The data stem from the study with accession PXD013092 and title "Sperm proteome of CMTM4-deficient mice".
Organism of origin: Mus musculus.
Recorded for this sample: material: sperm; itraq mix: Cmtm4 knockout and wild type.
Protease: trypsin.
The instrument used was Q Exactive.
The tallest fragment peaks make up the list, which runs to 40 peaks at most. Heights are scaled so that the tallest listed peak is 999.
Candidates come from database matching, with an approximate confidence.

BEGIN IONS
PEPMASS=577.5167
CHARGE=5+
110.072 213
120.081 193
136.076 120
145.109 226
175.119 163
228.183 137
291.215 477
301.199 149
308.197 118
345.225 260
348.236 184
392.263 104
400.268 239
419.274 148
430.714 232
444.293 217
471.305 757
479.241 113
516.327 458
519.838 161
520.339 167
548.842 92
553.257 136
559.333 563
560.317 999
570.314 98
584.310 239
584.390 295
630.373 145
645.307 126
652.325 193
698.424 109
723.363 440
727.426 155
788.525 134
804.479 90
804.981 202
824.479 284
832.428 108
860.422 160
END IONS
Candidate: (itraq4)-TC(cam)FVAHPPIITENYK(itraq4)PPWVGLR [confident, 99%]
PTMs: an iTRAQ 4-plex tag on the N-terminus, carbamidomethylation on C2 and an iTRAQ 4-plex tag on K15 | Chemical formula: C130[13C]6H207N33[15N]2O32S | Mass error: -1.3 ppm | Intensity explained: 40% | Backbone bonds with an ion: 13 of 21 | Source protein: Stabilizer of axonemal microtubules 1 (Saxo1, B1AXP3) | Taxon: Mus musculus | Measured neutral mass: 2882.547 Da
Annotation:
  175.119 y1+
  345.225 y3+
  444.293 y4+
  630.373 y5+
  727.426 y6+
  824.479 y7+
  548.842 y8++
  553.257 b3+
  652.325 b4+
  723.363 b5+
  860.422 b6+
  430.714 b6++
  479.241 b7++
  584.310 b9++
  832.428 a6+
  308.197 internal PPI
  110.072 Imm-H
  120.081 Imm-F
  136.076 Imm-Y
  145.109 intact tag